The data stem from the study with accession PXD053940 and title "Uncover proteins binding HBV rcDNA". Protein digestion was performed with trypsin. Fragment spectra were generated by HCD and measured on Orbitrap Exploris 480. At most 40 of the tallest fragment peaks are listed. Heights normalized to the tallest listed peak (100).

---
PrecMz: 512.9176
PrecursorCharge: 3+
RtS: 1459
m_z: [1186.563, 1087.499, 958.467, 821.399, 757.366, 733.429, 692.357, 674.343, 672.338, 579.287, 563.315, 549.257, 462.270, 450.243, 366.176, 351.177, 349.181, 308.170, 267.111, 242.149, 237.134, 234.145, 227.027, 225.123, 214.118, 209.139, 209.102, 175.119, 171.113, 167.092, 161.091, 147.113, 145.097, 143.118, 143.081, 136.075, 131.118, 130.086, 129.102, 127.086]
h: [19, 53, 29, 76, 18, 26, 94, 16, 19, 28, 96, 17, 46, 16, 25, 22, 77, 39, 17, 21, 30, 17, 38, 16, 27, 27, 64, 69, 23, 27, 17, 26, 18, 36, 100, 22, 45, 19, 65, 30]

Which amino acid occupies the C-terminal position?
Arginine, R.

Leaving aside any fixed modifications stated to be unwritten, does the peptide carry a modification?
Yes, this peptide has carbamylation on the N-terminus.

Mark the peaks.
175.119 y(1); 349.181 y(3); 462.270 y(4); 563.315 y(5); 692.357 y(6); 821.399 y(7); 958.467 y(8); 1087.499 y(9); 1186.563 y(10); 143.081 b(1); 214.118 b(2); 351.177 b(3); 450.243 b(4); 579.287 b(5); 674.343 y(6)-18; 209.102 int. AH; 209.139 int. HV-28; 237.134 int. HV; 308.170 int. AHV; 366.176 int. HVE

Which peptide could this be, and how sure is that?
[Carbamyl]-VAHVEHEETLSSR [90%]

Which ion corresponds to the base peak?
m/z 143.081 corresponds to b(1), i.e. the first residue (V), charge 1+.